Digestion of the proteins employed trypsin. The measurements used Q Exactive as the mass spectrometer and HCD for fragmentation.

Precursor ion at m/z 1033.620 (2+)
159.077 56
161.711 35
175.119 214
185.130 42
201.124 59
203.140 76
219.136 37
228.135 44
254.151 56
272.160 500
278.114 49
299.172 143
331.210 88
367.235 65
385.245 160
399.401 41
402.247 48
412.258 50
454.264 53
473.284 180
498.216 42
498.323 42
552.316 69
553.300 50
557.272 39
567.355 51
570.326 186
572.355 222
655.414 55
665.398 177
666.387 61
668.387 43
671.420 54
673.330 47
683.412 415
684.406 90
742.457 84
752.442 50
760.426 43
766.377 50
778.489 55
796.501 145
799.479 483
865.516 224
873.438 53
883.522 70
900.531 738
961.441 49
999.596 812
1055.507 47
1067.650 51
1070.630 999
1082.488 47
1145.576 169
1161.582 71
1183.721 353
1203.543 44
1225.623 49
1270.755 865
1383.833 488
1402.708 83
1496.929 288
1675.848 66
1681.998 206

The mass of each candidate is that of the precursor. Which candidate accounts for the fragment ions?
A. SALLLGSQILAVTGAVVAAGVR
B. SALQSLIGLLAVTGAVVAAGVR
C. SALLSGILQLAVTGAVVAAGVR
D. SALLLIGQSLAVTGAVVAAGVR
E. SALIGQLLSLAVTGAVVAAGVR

E, namely SALIGQLLSLAVTGAVVAAGVR. Matched b and y fragment ions: 19 for A, 16 for B, 18 for C, 21 for D and 24 for E.

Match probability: 99%
Fragment ions:
m/z 175.119: y(1)
m/z 331.210: y(3)
m/z 402.247: y(4)
m/z 473.284: y(5)
m/z 572.355: y(6)
m/z 671.420: y(7)
m/z 742.457: y(8)
m/z 799.479: y(9)
m/z 900.531: y(10)
m/z 999.596: y(11)
m/z 1070.630: y(12)
m/z 1183.721: y(13)
m/z 1270.755: y(14)
m/z 1383.833: y(15)
m/z 1496.929: y(16)
m/z 1681.998: y(18)
m/z 159.077: b(2)
m/z 272.160: b(3)
m/z 385.245: b(4)
m/z 570.326: b(6)
m/z 683.412: b(7)
m/z 796.501: b(8)
m/z 883.522: b(9)
m/z 1067.650: b(11)
m/z 254.151: b(3)-H2O
m/z 367.235: b(4)-H2O
m/z 552.316: b(6)-H2O
m/z 553.300: b(6)-NH3
m/z 665.398: b(7)-H2O
m/z 666.387: b(7)-NH3
m/z 778.489: b(8)-H2O
m/z 865.516: b(9)-H2O
m/z 655.414: a(7)
m/z 185.130: AL internal
m/z 201.124: LS internal
m/z 228.135: GAV internal
m/z 299.172: IGQ internal
m/z 412.258: LIGQ internal